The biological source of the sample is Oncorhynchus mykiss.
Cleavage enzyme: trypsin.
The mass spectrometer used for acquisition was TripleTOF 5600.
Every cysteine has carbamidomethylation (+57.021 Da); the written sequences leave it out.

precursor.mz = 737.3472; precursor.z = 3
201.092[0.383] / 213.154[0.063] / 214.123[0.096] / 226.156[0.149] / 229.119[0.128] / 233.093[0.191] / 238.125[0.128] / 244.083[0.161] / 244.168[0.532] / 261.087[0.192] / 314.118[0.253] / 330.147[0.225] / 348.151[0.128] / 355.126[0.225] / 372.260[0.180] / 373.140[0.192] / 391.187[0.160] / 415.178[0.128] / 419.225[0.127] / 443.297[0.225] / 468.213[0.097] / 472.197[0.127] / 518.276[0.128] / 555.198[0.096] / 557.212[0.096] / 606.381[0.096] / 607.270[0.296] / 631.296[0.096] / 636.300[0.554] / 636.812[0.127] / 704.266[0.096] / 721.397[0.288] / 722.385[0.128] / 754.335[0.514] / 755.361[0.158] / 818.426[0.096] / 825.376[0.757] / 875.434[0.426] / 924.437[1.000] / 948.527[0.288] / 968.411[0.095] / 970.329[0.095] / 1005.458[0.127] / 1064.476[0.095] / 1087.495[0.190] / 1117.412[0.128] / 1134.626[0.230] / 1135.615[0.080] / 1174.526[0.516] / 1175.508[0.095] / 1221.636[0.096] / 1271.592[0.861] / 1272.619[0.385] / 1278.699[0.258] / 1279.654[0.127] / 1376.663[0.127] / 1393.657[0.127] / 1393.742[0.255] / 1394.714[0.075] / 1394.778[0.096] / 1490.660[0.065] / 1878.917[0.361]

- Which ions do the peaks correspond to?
  201.092 [b2], 226.156 [y2-H2O], 244.168 [y2], 314.118 [b3-H2O], 372.260 [y3], 373.140 [int(EGGE)], 443.297 [y4], 557.212 [b6-H2O], 704.266 [b7], 721.397 [y6], 818.426 [y15++], 875.434 [y17++], 948.527 [y8], 1134.626 [y10], 1221.636 [y11], 1278.699 [y12], 1376.663 [y13-NH3], 1878.917 [y18]

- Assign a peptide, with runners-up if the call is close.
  {"EAMEGGEIDGSSVNLDYAKPK": "99%"}